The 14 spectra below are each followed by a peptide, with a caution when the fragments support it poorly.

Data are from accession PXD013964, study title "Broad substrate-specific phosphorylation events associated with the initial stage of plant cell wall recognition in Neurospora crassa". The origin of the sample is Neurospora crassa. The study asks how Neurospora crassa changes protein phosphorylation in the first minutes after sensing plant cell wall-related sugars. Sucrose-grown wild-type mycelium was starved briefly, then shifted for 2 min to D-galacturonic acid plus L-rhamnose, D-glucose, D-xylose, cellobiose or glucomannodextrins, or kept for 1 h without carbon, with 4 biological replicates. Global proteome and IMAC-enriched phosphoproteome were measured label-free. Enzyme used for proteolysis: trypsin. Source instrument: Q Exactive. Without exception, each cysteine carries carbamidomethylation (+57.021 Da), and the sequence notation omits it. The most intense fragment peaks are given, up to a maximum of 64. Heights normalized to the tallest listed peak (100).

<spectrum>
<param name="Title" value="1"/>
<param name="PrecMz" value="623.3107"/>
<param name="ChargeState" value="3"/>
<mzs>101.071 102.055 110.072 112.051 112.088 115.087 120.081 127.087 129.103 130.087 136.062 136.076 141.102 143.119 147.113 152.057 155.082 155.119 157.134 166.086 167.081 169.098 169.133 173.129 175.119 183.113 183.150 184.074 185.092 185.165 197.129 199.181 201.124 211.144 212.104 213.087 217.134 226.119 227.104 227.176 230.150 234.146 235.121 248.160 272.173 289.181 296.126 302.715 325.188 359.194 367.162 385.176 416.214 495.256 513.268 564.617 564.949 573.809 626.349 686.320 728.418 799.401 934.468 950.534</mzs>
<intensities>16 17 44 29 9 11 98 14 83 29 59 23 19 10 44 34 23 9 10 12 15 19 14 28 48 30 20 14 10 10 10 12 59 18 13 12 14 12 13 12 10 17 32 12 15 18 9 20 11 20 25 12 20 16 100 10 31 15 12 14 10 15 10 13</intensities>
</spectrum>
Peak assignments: y1 at 147.113, y3 at 359.194, y4 at 416.214, y5 at 513.268, y6 at 626.349, y10 at 950.534, b2 at 201.124, y1-H2O at 129.103, y1-NH3 at 130.087, y5-H2O at 495.256, b2-H2O at 183.113, b11-H3PO4 at 934.468, a2 at 173.129, int(GGP) at 212.104, int(AGP) at 226.119, int(GGPL) at 325.188, int(PGPD) at 367.162, immonium E at 102.055
Assignment: LSAGPES[Phospho]PVGGPLLPGPDK
Confidence: good
Modified residues: phosphorylation on S7 | Monoisotopic mass: 1866.9128 Da | Precursor mass error: -1.4 ppm | Explained intensity: 38% | Protein: Developmental regulator flbA (NCU08319, V5IQ27) | Protein positions: 184-202

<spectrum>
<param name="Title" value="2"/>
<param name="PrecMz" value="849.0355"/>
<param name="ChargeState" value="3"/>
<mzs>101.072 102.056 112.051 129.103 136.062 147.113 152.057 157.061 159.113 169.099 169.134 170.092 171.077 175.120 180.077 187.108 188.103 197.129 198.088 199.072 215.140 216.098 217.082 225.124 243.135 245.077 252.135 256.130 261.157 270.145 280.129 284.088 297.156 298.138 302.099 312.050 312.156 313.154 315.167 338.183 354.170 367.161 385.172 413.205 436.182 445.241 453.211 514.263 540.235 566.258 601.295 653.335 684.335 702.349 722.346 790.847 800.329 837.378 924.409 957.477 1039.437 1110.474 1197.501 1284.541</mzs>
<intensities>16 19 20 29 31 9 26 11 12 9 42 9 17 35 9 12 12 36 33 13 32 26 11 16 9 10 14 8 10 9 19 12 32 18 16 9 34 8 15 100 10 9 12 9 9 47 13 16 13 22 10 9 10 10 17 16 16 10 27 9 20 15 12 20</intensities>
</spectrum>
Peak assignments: y1 at 147.113, y2 at 261.157, y4 at 445.241, y7 at 800.329, b2 at 243.135, y1-H2O at 129.103, y5-H3PO4 at 514.263, y6-H3PO4 at 601.295, y7-H3PO4 at 702.349, b2-H2O at 225.124, b3-H2O at 354.170, a1 at 102.056, a2 at 215.140
Assignment: ELEGDEAGTGTPVDTSSVTSS[Phospho]PSNK
Confidence: good
Modified residues: phosphorylation on S21 | Monoisotopic mass: 2544.0752 Da | Precursor mass error: +3.7 ppm | Explained intensity: 20% | Protein: Translocation protein (NCU02681, Q7SH48) | Protein positions: 193-217

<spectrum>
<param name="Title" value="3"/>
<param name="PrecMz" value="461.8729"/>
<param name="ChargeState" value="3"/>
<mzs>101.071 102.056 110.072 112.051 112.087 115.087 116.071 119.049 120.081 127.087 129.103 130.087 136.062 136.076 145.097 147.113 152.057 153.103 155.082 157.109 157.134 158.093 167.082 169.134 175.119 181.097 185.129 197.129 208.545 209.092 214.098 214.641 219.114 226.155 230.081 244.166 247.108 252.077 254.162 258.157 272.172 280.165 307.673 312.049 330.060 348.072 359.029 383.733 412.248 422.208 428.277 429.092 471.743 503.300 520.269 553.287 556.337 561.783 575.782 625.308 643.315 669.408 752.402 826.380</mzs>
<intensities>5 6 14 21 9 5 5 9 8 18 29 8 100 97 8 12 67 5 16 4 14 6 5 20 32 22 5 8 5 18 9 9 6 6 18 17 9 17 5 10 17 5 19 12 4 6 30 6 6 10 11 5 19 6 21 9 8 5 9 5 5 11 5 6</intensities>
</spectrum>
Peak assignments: y1 at 175.119, y2 at 272.172, y3 at 428.277, y3 2+ at 214.641, y5 2+ at 307.673, y7 2+ at 422.208, y8 2+ at 471.743, y9 2+ at 520.269, y1-H2O at 157.109, y1-NH3 at 158.093, y2-H2O at 254.162, y7-NH3 at 826.380, y10-H3PO4 2+ at 561.783, b2-H3PO4 at 247.108, immonium R-NH3 at 112.087, immonium Y at 136.076
Assignment: YT[Phospho]PVNDADRPR
Confidence: firm
Modified residues: phosphorylation on T2 | Monoisotopic mass: 1382.5980 Da | Precursor mass error: -0.8 ppm | Explained intensity: 30% | Protein: Uncharacterized protein (NCU03458, Q1K4U3) | Protein positions: 30-40

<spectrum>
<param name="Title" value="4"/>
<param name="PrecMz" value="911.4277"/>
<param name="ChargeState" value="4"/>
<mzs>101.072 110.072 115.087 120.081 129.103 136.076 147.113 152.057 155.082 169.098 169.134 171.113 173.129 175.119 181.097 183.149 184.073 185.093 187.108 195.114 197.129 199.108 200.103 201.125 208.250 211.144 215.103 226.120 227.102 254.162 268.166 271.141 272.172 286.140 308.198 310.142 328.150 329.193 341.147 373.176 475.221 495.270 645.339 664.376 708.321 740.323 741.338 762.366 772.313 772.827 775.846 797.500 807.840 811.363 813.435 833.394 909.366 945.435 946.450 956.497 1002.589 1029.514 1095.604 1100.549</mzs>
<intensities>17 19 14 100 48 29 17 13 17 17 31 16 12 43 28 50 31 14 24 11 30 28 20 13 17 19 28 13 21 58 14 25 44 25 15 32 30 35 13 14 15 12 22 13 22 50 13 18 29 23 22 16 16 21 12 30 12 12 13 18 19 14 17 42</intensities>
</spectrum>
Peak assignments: y1 at 175.119, y3 at 329.193, y17 2+ at 807.840, b2 at 254.162, b7 at 833.394, b9 at 1029.514, b10 at 1100.549, y17-CH4SO 2+ at 775.846, b6-H3PO4 at 664.376, int(APG) at 226.120, int(APV) at 268.166, int(AAQ) at 271.141, int(PTE-H2O) at 310.142, int(PTE) at 328.150, int(PGAD) at 341.147, int(PTEF) at 475.221, immonium Q at 101.072, immonium H at 110.072, immonium F at 120.081
Assignment: RPS[Phospho]ILDAPVAPTEFLAAQAAPGADGHGM[Oxidation]GM[Oxidation]SANPGR
Confidence: good
Modified residues: phosphorylation on S3, oxidation on M28 and oxidation on M30 | Monoisotopic mass: 3641.6756 Da | Precursor mass error: +1.7 ppm | Explained intensity: 36% | Protein: Serine/threonine-protein kinase TOR (NCU05608, Q7S6V7) | Protein positions: 2320-2355

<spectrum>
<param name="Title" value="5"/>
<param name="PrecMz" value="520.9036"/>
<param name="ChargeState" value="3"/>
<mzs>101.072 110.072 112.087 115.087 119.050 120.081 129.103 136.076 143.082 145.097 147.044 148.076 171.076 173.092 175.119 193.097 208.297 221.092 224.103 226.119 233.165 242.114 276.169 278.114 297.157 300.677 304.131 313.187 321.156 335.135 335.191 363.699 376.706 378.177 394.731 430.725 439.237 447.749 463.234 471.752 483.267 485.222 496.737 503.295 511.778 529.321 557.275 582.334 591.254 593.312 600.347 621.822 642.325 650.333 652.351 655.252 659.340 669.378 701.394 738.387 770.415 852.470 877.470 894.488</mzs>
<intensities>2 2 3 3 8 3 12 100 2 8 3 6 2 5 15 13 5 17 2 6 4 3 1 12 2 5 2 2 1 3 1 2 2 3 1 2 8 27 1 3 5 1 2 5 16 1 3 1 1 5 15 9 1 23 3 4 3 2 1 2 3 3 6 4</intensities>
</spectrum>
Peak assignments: y1 at 175.119, y4 at 529.321, y8 2+ at 496.737, b2 at 221.092, b3 at 278.114, y6-H3PO4 at 669.378, y6-H3PO4 2+ at 335.191, y8-H3PO4 at 894.488, y8-H3PO4 2+ at 447.749, y9-H3PO4 2+ at 483.267, y10-H3PO4 2+ at 511.778, y11-H3PO4 2+ at 593.312, y12-H3PO4 2+ at 621.822, y13-H3PO4 2+ at 650.333, a2 at 193.097, int(PQ) at 226.119, int(APQ) at 297.157, int(GGYG) at 335.135, immonium Q at 101.072, immonium R-NH3 at 112.087, immonium Y at 136.076
Assignment: YGGYGAPQAS[Phospho]PTRR
Confidence: firm
Modified residues: phosphorylation on S10 | Monoisotopic mass: 1559.6882 Da | Precursor mass error: +0.5 ppm | Explained intensity: 63% | Protein: Myosin chain-like-1 protein (mcl-1, Q1K6U1) | Protein positions: 310-323

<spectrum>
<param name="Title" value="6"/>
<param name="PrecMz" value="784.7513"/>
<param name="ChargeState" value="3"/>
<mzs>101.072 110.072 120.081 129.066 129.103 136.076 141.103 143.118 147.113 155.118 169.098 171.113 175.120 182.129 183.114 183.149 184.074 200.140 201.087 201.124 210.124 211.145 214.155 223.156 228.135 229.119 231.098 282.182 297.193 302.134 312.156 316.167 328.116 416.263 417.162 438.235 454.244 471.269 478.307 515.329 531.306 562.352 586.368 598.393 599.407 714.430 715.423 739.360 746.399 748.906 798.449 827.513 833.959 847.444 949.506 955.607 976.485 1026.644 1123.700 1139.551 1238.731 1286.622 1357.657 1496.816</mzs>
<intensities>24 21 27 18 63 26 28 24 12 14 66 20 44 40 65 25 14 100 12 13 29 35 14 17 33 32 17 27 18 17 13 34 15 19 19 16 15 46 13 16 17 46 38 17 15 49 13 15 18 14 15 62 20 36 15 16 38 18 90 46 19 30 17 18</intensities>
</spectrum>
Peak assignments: y1 at 175.120, y3 at 416.263, y4 at 515.329, y5 at 586.368, y6 at 714.430, y7 at 827.513, y8 at 955.607, y8 2+ at 478.307, y9 at 1026.644, y10 at 1123.700, y10 2+ at 562.352, y11 at 1238.731, y13 at 1496.816, y13 2+ at 748.906, y14 2+ at 798.449, y15 2+ at 833.959, b2 at 228.135, b2-H2O at 210.124, b4-H2O at 438.235, b7-H2O at 739.360, a1 at 101.072, a2 at 200.140, int(PA-CO) at 141.103, int(AV-CO) at 143.118, int(PA) at 169.098, int(AV) at 171.113, int(EA) at 201.087, int(LD-CO) at 201.124, int(LD) at 229.119, int(TE) at 231.098, int(PAK) at 297.193, int(TEA) at 302.134, int(DTEA) at 417.162
Assignment: QVLDTEAVEEDPAKLQAVLQR
Confidence: firm
Modified residues: none | Monoisotopic mass: 2351.2333 Da | Precursor mass error: -0.5 ppm | Explained intensity: 55% | Protein: 26S proteasome non-ATPase regulatory subunit 12 (rpn-5, Q7SH78) | Protein positions: 271-291

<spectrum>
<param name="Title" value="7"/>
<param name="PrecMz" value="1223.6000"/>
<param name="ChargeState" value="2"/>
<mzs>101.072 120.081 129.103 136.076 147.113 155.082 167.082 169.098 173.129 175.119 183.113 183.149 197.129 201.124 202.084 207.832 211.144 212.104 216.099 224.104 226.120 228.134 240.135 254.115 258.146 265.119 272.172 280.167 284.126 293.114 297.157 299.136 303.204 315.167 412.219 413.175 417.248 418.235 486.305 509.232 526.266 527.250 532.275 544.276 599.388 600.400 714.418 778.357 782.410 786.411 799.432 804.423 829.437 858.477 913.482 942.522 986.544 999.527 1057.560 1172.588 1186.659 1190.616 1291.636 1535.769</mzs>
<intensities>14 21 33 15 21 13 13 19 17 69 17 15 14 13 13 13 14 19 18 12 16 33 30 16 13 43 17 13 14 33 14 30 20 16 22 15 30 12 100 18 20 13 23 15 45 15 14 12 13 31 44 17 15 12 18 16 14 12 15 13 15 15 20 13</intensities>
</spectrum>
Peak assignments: y1 at 147.113, y3 at 303.204, y4 at 417.248, y5 at 532.275, y8 at 799.432, y9 at 913.482, b2 at 228.134, b3 at 315.167, b5 at 544.276, b10 at 1057.560, y1-H2O at 129.103, y8-NH3 at 782.410, y13-H3PO4 at 1291.636, y15-H3PO4 at 1535.769, b3-H2O at 297.157, b5-H2O at 526.266, b5-NH3 at 527.250, immonium Q at 101.072
Assignment: LNSQTIGVMITAS[Phospho]HNPAVDNGVK
Confidence: fair
Next best: LNSQTIGVMIT[Phospho]ASHNPAVDNGVK [speculative]
The doubt is over which residue is modified.
Protein: Phosphoacetylglucosamine mutase (NCU07458, Q7SD48) | Protein positions: 58-80

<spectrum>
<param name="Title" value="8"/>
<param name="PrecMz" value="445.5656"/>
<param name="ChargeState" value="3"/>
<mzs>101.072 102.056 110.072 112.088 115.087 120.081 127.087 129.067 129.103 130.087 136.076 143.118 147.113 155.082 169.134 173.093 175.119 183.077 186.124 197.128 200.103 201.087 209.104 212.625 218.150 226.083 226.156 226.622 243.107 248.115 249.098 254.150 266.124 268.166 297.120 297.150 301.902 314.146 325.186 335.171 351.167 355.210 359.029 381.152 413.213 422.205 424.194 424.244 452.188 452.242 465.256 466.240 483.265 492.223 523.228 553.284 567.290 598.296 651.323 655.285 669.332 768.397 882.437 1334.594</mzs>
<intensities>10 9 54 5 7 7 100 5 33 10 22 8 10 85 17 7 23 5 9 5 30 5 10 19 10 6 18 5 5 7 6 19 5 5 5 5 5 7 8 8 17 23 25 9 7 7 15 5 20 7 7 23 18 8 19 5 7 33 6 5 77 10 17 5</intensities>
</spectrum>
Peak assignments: y1 at 147.113, y2 at 218.150, y3 at 355.210, y4 at 483.265, y5 at 598.296, y6 at 669.332, y6 2+ at 335.171, y7 at 768.397, y8 at 882.437, b2 at 155.082, b3 at 254.150, b4 at 325.186, b6 at 567.290, y1-H2O at 129.103, y1-NH3 at 130.087, y4-H2O at 465.256, y4-NH3 at 466.240, y6-H2O at 651.323, a2 at 127.087, a3 at 226.156, int(PV-CO) at 169.134, int(PV) at 197.128, int(AQ) at 200.103, int(HA) at 209.104, int(QN) at 243.107, int(QH) at 266.124, int(PVA) at 268.166, int(AQN) at 314.146, int(DQH) at 381.152, int(VAQN) at 413.213, int(ADQH) at 452.188, immonium Q at 101.072, immonium H at 110.072
Assignment: GPVAQNVADQHAK
Confidence: firm
Modified residues: none | Monoisotopic mass: 1333.6739 Da | Precursor mass error: +0.8 ppm | Explained intensity: 71% | Protein: Reticulon-like protein (NCU06361, V5ING7) | Protein positions: 29-41

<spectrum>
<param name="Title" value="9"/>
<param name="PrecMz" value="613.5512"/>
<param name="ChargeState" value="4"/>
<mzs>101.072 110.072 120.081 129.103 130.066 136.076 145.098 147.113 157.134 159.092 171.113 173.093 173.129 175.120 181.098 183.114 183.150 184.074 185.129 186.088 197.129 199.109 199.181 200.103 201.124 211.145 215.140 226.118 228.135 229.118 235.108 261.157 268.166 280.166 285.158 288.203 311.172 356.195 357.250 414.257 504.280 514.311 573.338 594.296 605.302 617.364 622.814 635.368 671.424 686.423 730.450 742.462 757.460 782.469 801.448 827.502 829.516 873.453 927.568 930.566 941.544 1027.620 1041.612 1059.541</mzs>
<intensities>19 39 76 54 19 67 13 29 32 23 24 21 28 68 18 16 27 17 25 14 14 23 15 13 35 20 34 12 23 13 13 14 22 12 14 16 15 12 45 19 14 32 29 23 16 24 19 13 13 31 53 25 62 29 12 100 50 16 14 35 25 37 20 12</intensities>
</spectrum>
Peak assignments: y1 at 147.113, y2 at 261.157, y5 at 594.296, b5 at 605.302, b9 at 1059.541, b11 2+ at 622.814, y1-H2O at 129.103, immonium Q at 101.072, immonium H at 110.072, immonium F at 120.081, immonium Y at 136.076, immonium W at 159.092
Assignment: RLDYGIGFHQGWAQDIDFANK
Confidence: good
Modified residues: none | Monoisotopic mass: 2450.1767 Da | Precursor mass error: -0.4 ppm | Explained intensity: 23% | Protein: Pyridine nucleotide-disulfide oxidoreductase (ndi-1, Q7RXQ5) | Protein positions: 102-122

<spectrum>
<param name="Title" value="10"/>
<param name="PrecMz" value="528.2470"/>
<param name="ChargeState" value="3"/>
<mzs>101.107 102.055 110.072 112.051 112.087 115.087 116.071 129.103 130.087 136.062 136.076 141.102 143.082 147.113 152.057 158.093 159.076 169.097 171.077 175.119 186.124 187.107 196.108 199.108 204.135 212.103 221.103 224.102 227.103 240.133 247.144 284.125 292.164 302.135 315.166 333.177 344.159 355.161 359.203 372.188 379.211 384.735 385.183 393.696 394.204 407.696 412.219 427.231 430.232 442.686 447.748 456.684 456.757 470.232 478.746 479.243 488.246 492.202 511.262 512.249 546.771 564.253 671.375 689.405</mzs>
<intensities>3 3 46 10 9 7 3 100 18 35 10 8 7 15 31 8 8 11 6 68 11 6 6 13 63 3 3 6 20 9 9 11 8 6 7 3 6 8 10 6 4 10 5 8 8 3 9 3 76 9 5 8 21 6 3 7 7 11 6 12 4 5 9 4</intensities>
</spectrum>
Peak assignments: y1 at 147.113, y2 at 204.135, y3 at 333.177, y4 at 430.232, y7 at 671.375, b2 at 292.164, b7 2+ at 456.684, b8 2+ at 492.202, y1-H2O at 129.103, y1-NH3 at 130.087, y2-H2O at 186.124, y2-NH3 at 187.107, y3-H2O at 315.166, y4-H2O at 412.219, y11-H3PO4 2+ at 546.771, b7-H3PO4 2+ at 407.696, a1 at 101.107, int(PEG) at 284.125, int(HAAV) at 379.211, immonium E at 102.055, immonium H at 110.072, immonium Y at 136.076
Assignment: KYTSQS[Phospho]HAAVPEGK
Confidence: fair
Next best: KYTS[Phospho]QSHAAVPEGK [speculative]
The doubt is over which residue is modified.
Protein: ABC transporter CDR4 (NCU05591, Q7S6X2) | Protein positions: 115-128

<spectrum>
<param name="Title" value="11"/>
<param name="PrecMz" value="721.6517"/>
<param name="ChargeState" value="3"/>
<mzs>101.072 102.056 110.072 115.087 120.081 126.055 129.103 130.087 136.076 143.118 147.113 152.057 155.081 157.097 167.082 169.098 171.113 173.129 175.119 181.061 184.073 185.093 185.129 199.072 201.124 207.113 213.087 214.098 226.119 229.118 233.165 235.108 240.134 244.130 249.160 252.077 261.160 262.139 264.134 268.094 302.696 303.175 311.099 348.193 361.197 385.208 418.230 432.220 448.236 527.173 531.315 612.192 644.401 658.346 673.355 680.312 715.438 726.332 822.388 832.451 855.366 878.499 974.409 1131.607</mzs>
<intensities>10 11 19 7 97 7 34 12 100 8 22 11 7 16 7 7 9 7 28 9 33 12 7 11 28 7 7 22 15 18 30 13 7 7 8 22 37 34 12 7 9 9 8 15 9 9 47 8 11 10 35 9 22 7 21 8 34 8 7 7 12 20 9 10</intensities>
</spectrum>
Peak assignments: y1 at 147.113, y2 at 262.139, y4 at 418.230, y5 at 531.315, y6 at 644.401, y7 at 715.438, y8 at 878.499, y1-H2O at 129.103, y1-NH3 at 130.087, y2-H2O at 244.130, b2-H3PO4 at 199.072, a1 at 102.056, int(LYA) at 348.193, int(LGVD) at 385.208, immonium Y at 136.076
Assignment: [Acetyl]-SS[Phospho]SSGDEGDLDLYAILGVDK
Confidence: speculative
Next best: [Acetyl]-SSSS[Phospho]GDEGDLDLYAILGVDK [speculative]; [Acetyl]-SSS[Phospho]SGDEGDLDLYAILGVDK [speculative]; [Acetyl]-S[Phospho]SSSGDEGDLDLYAILGVDK [speculative]
The doubt is over which residue is modified.
Protein: Chaperone dnaJ (NCU00465, U9WH18) | Protein positions: 2-21

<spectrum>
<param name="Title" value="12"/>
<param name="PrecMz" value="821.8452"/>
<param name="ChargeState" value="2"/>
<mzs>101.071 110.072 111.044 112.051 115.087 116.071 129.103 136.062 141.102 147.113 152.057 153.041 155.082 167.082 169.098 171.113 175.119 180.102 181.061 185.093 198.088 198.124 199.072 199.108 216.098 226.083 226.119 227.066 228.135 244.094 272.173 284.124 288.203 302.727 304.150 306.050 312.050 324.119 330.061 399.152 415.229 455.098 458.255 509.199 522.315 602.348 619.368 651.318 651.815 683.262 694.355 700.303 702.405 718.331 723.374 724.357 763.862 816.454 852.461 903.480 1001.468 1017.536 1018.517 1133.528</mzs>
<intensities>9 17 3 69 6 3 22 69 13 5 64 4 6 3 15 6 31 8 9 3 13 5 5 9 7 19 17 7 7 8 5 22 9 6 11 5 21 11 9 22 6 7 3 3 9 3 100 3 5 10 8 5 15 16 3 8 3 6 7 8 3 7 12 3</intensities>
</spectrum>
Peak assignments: y1 at 175.119, y2 at 288.203, y4 at 522.315, y5 at 619.368, y12 2+ at 700.303, b2 at 244.094, y6-H3PO4 at 702.405, y7-H3PO4 at 816.454, y8-H3PO4 at 903.480, y10-H3PO4 at 1133.528, y12-H3PO4 2+ at 651.318, b2-H2O at 226.083, b2-NH3 at 227.066, b3-NH3 at 324.119, b5-H2O at 509.199, a1 at 101.071, a2 at 216.098, int(DPA) at 284.124, int(DPAD) at 399.152, immonium H at 110.072
Assignment: QDPADDSNT[Phospho]PPHLR
Confidence: firm
Modified residues: phosphorylation on T9 | Monoisotopic mass: 1641.6784 Da | Precursor mass error: -1.6 ppm | Explained intensity: 37% | Protein: Zn(2)-C6 fungal-type domain-containing protein (NCU04663, Q7S3B2) | Protein positions: 151-164

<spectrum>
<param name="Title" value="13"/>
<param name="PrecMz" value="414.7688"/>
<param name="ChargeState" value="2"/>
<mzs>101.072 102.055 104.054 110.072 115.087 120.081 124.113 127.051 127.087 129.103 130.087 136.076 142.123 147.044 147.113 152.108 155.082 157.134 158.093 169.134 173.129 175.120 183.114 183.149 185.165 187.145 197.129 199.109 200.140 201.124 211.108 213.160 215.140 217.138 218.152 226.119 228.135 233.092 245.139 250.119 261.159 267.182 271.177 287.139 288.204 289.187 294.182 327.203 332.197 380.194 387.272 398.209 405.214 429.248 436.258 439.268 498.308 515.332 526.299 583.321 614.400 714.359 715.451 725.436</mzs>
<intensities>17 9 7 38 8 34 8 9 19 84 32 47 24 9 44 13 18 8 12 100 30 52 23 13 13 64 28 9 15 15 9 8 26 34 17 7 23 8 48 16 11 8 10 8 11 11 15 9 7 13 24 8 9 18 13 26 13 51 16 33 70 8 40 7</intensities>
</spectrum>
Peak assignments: y1 at 175.120, y2 at 288.204, y3 at 387.272, y4 at 515.332, y5 at 614.400, y6 at 715.451, b2 at 215.140, y1-NH3 at 158.093, y2-NH3 at 271.177, y4-NH3 at 498.308, b2-H2O at 197.129, a2 at 187.145, int(VQV) at 327.203, immonium Q at 101.072
Assignment: LTVQVLR
Confidence: firm
Modified residues: none | Monoisotopic mass: 827.5229 Da | Precursor mass error: +0.2 ppm | Explained intensity: 30% | Protein: Nuclear condensin complex subunit 3 (NCU06216, Q7SBA7) | Protein positions: 524-530

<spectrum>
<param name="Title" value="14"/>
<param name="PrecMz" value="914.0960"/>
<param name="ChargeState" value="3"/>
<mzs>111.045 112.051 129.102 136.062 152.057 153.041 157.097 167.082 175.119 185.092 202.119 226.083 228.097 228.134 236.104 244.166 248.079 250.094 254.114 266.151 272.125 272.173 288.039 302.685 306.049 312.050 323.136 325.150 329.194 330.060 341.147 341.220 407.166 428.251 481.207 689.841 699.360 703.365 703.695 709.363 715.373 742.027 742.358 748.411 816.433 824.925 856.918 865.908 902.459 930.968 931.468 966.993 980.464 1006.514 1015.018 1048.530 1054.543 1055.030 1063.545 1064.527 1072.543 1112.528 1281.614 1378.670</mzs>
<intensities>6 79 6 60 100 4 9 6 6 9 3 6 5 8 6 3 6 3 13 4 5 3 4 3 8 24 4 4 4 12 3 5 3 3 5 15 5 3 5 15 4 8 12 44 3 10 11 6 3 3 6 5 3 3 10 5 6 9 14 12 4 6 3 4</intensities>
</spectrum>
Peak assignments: y1 at 175.119, y8 at 748.411, y24 2+ at 1112.528, y20-H3PO4 2+ at 902.459, y21-H3PO4 2+ at 930.968, y23-H3PO4 2+ at 1015.018, y24-H3PO4 2+ at 1063.545, b3-H2O at 228.097, b4-H2O at 325.150, y21-H3PO4 2+ 13C at 931.468
Assignment: ASSPSSPPAGGSTGVSSARPSS[Phospho]PPPPGGAR
Confidence: tentative
Next best: ASSPSSPPAGGSTGVSSARPS[Phospho]SPPPPGGAR [speculative]
The doubt is over which residue is modified.